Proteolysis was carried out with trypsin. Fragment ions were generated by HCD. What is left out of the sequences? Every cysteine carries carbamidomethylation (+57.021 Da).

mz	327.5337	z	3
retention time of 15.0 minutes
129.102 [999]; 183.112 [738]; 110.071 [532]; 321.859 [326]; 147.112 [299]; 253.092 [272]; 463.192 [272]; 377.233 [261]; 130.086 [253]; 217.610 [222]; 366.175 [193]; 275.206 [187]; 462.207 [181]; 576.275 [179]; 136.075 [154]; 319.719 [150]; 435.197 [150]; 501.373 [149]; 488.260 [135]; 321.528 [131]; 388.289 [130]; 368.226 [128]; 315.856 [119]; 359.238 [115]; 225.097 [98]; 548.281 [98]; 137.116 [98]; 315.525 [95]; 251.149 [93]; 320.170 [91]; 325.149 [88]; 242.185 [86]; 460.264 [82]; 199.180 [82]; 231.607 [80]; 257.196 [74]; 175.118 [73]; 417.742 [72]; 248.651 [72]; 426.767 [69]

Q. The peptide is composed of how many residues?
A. It has 8 residues.

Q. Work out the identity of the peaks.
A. 147.112: y1 +K | 275.206: y2 +K | 388.289: y3 +I | 501.373: y4 +L | 319.719: y5²⁺ +H | 377.233: y6²⁺ +D | 426.767: y7²⁺ +V | 417.742: b7²⁺ | 129.102: y1-H2O | 130.086: y1-NH3 | 257.196: y2-H2O | 368.226: y6-H2O²⁺ | 325.149: b3-H2O | 462.207: b4-H2O | 463.192: b4-NH3 | 231.607: b4-H2O²⁺ | 576.275: b5-NH3 | 321.528: precursor-H2O³⁺ | 321.859: precursor-NH3³⁺ | 225.097: internal DH-CO | 242.185: internal IK | 251.149: internal HL | 253.092: internal DH | 366.175: internal DHL | 110.071: imm(H)

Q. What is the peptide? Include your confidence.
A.
  QVDHLIKK | 99%

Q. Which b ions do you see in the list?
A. b7.

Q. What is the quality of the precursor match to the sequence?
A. Since the calculated m/z is 327.5344, the error works out to -2.2 ppm.

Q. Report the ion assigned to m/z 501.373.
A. m/z 501.373 is due to y4, that is, the last 4 residues (LIKK), charge 1+.